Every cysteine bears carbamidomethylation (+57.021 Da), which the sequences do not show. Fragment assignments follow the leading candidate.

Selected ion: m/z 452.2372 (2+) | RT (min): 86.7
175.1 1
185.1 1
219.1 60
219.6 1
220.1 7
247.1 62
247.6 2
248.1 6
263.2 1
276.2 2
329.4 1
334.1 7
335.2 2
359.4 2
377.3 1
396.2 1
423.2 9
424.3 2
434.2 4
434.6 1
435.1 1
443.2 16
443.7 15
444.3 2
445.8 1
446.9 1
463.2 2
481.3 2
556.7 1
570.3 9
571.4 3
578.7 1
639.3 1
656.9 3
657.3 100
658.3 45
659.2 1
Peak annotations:
mz,ion
276.2,y2 +TR
423.2,y3 +F
570.3,y4 +F
657.3,y5 +S
247.1,b2 +FV
334.1,b3 +S
481.3,b4 +F
219.1,a2
443.2,precursor-H2O++
424.3,y3 iso1
571.4,y4 iso1
658.3,y5 iso1
Matches:
- FVSFFTR, probability 99%
Mods: none | Calculated monoisotopic mass: 902.4650 Da | Precursor error: -5.7 ppm | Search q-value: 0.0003 | Protein match: Non-specific serine/threonine protein kinase (AB1Y20_000775, A0AB34K5W0) | Organism: Prymnesium parvum | Order not shown by the fragments: F1-V2, T6-R7

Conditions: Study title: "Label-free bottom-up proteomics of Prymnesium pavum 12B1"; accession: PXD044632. Organism: Prymnesium parvum. Sample details: strain: 12B1; material: lyophilized cell pellet; extract: tryptic peptides (urea/SDS lysate). Digestion protease: trypsin. For these measurements the instrument was Orbitrap Fusion and fragmentation was done by CID. Fragment tolerance: 0.5 m/z.